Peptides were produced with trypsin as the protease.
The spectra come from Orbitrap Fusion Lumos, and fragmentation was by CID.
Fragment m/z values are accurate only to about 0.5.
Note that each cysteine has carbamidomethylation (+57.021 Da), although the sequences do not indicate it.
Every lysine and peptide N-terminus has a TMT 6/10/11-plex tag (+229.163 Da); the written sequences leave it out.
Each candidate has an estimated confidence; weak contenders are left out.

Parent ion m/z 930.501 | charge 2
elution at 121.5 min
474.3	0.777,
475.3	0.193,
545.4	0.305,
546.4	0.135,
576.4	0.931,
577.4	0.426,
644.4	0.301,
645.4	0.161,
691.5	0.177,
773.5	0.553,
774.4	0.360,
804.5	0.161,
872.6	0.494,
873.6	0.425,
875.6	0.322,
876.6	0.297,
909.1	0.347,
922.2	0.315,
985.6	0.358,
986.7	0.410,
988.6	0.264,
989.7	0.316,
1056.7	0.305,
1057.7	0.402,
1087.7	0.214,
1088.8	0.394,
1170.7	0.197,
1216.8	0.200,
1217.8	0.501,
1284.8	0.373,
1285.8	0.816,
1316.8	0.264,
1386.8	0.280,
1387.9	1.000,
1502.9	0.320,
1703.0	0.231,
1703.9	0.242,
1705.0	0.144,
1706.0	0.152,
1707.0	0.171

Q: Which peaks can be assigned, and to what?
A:
- 576.4: y5
- 474.3: b2
- 773.5: b5
- 872.6: b6
- 577.4: y5 M+1
- 1284.8: b10
- 774.4: b5 M+1
- 985.6: b7
- 875.6: y8
- 1056.7: b8
- 545.4: b3
- 644.4: b4
- 1386.8: y13
- 988.6: y9
- 1087.7: y10
- 1216.8: y11
- 475.3: b2 M+1
- 691.5: y6
- 645.4: b4 M+1
- 804.5: y7
- 546.4: b3 M+1

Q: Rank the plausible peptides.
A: EDAVEVLAIDNTSVR 99%

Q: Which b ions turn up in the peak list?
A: b2, b3, b4, b5, b6, b7, b8 and b10.

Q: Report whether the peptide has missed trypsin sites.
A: It has none.